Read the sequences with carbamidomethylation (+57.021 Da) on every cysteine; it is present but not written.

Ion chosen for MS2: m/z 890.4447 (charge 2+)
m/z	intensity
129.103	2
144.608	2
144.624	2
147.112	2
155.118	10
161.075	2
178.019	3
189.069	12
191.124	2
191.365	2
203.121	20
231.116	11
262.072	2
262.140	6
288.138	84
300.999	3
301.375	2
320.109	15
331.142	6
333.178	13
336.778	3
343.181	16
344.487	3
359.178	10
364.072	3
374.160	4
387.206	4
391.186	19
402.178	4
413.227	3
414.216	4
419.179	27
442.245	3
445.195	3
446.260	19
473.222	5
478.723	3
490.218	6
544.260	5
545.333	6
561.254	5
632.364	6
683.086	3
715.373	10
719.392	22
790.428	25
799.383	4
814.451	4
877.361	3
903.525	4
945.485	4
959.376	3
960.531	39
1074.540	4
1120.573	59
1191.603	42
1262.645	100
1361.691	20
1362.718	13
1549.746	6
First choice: VMGMVAACGLASSVLADK
Certainty: confident
Mods: only the fixed ones
Chemical formula: C74H130N20O24S3
Precursor error: +1.1 ppm
Matched intensity: 79%
Bonds covered: 16 of 17
Source protein: Fatty acid synthase (LOC113498344, A0A7E5W0P0)
Protein positions: 1511-1528
Organism: Trichoplusia ni
Neutral mass: 1778.875 Da
Stretches of unproven order: V1-M2
Fragment ions: 1262.645 (y13+), 288.138 (b3+), 1120.573 (y11+), 1191.603 (y12+), 960.531 (y10+), 419.179 (b4+), 790.428 (y8+), 719.392 (y7+), 1361.691 (y14+), 203.121 (a2+), 391.186 (a4+), 446.260 (y4+), 320.109 (int(MGM)), 333.178 (y3+), 189.069 (int(MG)), 231.116 (b2+), 632.364 (y6+), 331.142 (int(CGL)), 1549.746 (y16+), 545.333 (y5+), 262.140 (y2+), 903.525 (y9+), 402.178 (int(VAAC)), 877.361 (b9+), 129.103 (y1-H2O+), 161.075 (int(MG-CO)), 147.112 (y1+)

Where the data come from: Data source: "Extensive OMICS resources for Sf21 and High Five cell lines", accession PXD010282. Species listed for the study: Spodoptera frugiperda and Trichoplusia ni. Conditions of this sample: strain: High Five; material: cells; extract: tryptic peptides, high pH reversed-phase prefractionated; method: MaxQuant Andromeda peak list, HCD FTMS. Digestion: trypsin. Processing: isotope clusters collapsed and converted to charge 1; other peaks left as measured.